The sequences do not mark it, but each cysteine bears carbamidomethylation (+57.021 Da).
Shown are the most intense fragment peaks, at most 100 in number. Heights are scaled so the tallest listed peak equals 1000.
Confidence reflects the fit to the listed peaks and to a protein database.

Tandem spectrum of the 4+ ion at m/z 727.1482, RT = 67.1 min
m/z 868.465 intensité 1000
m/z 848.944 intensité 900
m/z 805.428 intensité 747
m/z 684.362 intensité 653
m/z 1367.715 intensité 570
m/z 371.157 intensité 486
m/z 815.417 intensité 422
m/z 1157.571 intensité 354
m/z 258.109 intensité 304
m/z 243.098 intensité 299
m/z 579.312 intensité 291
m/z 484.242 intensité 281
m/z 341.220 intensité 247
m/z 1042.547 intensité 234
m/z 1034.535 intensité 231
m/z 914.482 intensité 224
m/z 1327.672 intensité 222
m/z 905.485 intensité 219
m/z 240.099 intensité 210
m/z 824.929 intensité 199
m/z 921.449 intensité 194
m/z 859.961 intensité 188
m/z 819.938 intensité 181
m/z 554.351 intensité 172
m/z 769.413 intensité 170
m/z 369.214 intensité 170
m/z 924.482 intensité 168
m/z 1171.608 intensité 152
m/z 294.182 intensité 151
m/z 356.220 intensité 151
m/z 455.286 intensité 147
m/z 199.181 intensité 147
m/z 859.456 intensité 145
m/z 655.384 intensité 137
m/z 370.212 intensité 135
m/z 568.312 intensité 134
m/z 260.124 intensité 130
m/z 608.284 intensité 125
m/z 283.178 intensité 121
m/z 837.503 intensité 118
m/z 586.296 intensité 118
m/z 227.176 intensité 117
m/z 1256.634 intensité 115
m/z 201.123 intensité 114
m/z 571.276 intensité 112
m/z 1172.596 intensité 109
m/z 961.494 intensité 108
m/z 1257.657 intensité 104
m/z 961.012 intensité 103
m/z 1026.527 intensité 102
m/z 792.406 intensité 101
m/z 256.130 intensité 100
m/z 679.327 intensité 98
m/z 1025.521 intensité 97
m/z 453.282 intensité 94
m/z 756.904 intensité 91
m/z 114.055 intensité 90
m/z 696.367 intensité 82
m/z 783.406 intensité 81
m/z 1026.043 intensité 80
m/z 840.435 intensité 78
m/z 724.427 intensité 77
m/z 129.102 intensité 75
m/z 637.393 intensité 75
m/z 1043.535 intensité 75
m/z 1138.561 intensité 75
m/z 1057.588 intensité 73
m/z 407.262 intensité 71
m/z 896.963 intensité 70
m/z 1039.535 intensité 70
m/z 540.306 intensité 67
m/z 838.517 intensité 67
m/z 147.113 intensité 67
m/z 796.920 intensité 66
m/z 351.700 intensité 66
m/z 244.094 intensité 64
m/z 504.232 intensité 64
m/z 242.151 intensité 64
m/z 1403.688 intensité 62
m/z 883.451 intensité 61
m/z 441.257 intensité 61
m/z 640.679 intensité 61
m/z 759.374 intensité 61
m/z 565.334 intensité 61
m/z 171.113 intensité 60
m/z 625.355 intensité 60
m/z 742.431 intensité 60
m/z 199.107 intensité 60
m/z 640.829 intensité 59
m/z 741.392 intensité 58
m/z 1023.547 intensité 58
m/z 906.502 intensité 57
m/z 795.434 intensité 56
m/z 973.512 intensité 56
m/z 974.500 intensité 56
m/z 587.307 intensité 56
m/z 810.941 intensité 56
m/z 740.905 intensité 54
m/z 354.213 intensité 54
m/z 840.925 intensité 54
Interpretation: LLEVVTSISDIPTGIPVHLELASMTNR
Posterior probability: 0.99
Alternatives: none close
Molecular formula: C128H217N33O41S | Mass error: +0.2 ppm | Matched intensity: 37% | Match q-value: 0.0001 | From protein: ADP-dependent glucokinase (ADPGK, Q9BRR6) | Order not shown by the fragments: T6-S7, S9-D10, P16-V17, S23-R27
Assigned peaks: 199.181 a2; 227.176 b2; 256.130 internal PTG; 356.220 b3; 369.214 internal IPTG; 455.286 b4; 504.232 y4-17; 554.351 b5; 565.334 internal PTGIPV; 579.312 y16(3+); 586.296 y10(2+); 608.284 y5; 637.393 b6-18; 679.327 y6; 684.362 y12(2+); 724.427 b7-18; 740.905 y13(2+); 742.431 b7; 769.413 y14(2+); 792.406 y7; 810.941 y15-18(2+); 819.938 y15(2+); 837.503 b8-18; 859.456 y16-18(2+); 859.961 y16-17(2+); 868.465 y16(2+); 921.449 y8; 973.512 y18-18(2+); 1026.043 y19(2+); 1034.535 y9; 1057.588 b10; 1367.715 y12

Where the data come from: The sample analysed here came from Homo sapiens. The sample: strain: HAP1; material: cells; genotype: ADO knockout, transfected with JUNB-FLAG plasmid; health: chronic myelogenous leukemia derived cell line; treatment: non-targeting control siRNA; dose: 25 nM siRNA; medium: IMDM; extract: JUNB-FLAG immunoprecipitation (Flag-Trap), Arg-C digest. The spectra come from Orbitrap Eclipse, and fragmentation was by HCD.